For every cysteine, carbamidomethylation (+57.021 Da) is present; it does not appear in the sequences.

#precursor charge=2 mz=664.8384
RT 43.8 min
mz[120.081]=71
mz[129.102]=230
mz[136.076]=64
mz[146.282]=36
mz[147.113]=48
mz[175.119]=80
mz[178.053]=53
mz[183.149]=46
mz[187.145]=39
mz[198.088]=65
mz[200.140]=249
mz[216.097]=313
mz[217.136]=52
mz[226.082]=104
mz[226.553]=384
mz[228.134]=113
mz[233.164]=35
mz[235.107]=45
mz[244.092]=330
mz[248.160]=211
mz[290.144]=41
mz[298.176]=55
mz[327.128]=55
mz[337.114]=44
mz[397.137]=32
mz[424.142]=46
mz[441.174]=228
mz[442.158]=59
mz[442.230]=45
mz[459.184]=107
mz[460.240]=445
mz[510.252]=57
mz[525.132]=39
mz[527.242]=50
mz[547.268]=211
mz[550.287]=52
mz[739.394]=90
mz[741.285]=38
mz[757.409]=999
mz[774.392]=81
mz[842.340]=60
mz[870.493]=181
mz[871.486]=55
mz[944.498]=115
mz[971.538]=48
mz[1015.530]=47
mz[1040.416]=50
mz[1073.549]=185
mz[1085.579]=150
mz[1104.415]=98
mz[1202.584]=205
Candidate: NENTLPLSPDTK
How sure: 0.99
Calculated monoisotopic mass: 1327.6620 Da
Bond coverage: 8 of 11
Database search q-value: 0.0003
Protein: Beta-glucosidase-like glycosyl hydrolase (Ferpe_0440, H9UAN7)
Location: 342-353
Taxon: Fervidobacterium pennivorans
Precursor neutral mass: 1327.662 Da
Residues the ladder does not order: N1-E2, P6-L7, P9-D10
Assignments: [(129.10, "y1-H2O"), (147.11, "y1"), (216.10, "a2"), (226.08, "b2-H2O"), (244.09, "b2"), (248.16, "y2"), (298.18, "internal PLS"), (441.17, "b4-H2O"), (442.16, "b4-NH3"), (442.23, "y4-H2O"), (459.18, "b4"), (460.24, "y4"), (510.25, "internal PLSPD"), (547.27, "y5"), (739.39, "y7-H2O"), (757.41, "y7"), (870.49, "y8"), (971.54, "y9"), (1085.58, "y10")]

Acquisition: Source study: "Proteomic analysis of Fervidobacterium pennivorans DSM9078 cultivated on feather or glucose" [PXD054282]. Taxon: Fervidobacterium pennivorans DSM 9078. Proteins were extracted by bead-beating, briefly run into SDS-PAGE as a single band, alkylated and digested with trypsin. Peptides were analysed on an Orbitrap Exploris 480 in data-dependent mode and quantified by spectral counting. The sample: strain: DSM 9078; genome: CP003260. Digestion: trypsin. Note that the instrument was Orbitrap Exploris 480.